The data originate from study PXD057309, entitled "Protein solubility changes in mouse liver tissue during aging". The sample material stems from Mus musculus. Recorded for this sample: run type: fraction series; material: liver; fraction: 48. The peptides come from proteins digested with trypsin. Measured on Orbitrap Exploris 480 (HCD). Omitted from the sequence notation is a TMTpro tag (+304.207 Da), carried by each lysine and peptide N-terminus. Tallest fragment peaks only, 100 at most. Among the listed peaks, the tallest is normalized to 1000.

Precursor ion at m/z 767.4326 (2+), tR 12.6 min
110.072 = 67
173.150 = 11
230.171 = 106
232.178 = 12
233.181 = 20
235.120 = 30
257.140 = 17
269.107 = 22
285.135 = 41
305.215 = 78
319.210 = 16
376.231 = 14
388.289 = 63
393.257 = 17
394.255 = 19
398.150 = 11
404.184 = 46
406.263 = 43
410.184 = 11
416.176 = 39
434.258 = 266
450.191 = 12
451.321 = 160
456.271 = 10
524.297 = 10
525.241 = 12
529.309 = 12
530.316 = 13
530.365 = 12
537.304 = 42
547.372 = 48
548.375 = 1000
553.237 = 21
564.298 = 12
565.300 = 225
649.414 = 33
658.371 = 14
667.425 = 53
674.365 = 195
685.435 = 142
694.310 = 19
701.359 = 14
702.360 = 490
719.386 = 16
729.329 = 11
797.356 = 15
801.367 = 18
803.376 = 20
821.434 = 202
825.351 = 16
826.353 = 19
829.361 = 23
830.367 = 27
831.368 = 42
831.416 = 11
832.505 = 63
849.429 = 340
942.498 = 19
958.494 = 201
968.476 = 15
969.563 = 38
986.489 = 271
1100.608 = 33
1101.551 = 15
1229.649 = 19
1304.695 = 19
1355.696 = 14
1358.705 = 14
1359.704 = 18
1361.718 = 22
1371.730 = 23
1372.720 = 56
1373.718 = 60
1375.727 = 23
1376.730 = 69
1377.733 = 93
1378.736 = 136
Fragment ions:
110.072,immonium H
235.120,internal HP
257.140,internal HF-CO
269.107,internal MH
285.135,internal HF
305.215,tag ion
406.263,a1
416.176,internal MHF
434.258,b1
451.321,y1
530.365,y2-H2O
537.304,a2
548.375,y2
553.237,internal MHFH
565.300,b2
667.425,y3-H2O
674.365,a3
685.435,y3
702.360,b3
821.434,a4
831.416,b4-H2O
832.505,y4
849.429,b4
958.494,a5
968.476,b5-H2O
969.563,y5
986.489,b5
1100.608,y6
Peptide candidates: {"EMHFHPK": "almost certain, 99%"}
Formula: C58[13C]14H110N14[15N]4O16S
Precursor mass error: +5.7 ppm
Share of listed intensity explained: 75%
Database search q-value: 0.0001
Precursor neutral mass: 1532.851 Da